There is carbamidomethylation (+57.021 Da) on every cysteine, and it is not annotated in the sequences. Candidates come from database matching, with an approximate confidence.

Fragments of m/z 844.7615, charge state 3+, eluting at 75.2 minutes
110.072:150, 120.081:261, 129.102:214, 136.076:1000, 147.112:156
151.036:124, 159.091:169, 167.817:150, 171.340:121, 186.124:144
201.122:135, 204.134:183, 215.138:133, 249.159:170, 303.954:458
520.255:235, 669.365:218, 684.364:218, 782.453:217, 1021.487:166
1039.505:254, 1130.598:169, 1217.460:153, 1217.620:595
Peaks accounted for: 110.072 imm(H), 120.081 imm(F), 129.102 y1-18, 136.076 imm(Y), 147.112 y1, 186.124 y2-18, 201.122 int. IS, 204.134 y2, 215.138 int. IT, 520.255 b10^2+, 669.365 y7, 782.453 y8, 1021.487 b10-18, 1039.505 b10, 1130.598 y11, 1217.620 y12
Proposed peptides:
1) EAGKQDPELAYISSNFITGHGIGK 0.90
Modifications: none
Molecular formula: C112H174N30O37
Monoisotopic mass: 2531.2656 Da
Error: -1.2 ppm
Precursor neutral mass: 2531.263 Da
Order taken from the database: E1-A10, Y11-I12, S14-F16, T18-I22

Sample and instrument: The sample material stems from Mus musculus. The study seeks RNA-binding proteins that prefer m6A-modified RNA, using a biotinylated RNA bait from a known m6A site in the Dlg4 (PSD-95) mRNA 3'-UTR. Lysates of a mouse hippocampal cell line were pulled down with m6A-RNA, unmodified A-RNA or no RNA, and the eluates were compared by proteomics. Digestion: trypsin. Instrument: Q Exactive HF.